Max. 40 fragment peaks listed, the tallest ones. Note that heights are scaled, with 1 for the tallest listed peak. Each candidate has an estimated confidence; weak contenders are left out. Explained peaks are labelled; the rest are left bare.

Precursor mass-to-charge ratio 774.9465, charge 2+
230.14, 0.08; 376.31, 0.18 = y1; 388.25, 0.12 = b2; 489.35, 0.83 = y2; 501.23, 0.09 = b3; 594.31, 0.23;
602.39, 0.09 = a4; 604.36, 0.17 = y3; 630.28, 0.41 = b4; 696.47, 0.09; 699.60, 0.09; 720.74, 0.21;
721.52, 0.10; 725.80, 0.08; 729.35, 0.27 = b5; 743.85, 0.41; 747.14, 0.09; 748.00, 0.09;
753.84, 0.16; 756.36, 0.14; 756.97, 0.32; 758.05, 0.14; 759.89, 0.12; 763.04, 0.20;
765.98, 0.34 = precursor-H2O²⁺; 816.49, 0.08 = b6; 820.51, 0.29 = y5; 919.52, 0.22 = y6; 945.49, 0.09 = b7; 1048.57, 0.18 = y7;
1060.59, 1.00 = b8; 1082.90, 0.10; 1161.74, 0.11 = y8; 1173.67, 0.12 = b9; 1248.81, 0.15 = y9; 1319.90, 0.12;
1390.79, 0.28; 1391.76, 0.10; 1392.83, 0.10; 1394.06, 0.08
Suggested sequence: [+229.1629]-ASLEVSEDIK[+229.1629]
Assignment confidence: 0.99
Alternatives: none in contention
Monoisotopic mass: 1547.8812 Da; Intensity explained: 59%; Bond coverage: 9 of 9; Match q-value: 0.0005; Species: Rattus norvegicus; Neutral mass: 1547.878 Da; Termini: one end was not made by the enzyme

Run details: organism=Rattus norvegicus. Sample conditions: strain: Han Wistar (RjHan:WI); time: 12 weeks on diet; diet: CDAA and CSAA animals mixed in one TMT plex. Enzyme: trypsin. Peptides were fragmented with CID and the spectra were recorded on Orbitrap Fusion Lumos. Expect fragment mass errors of up to 0.5 m/z.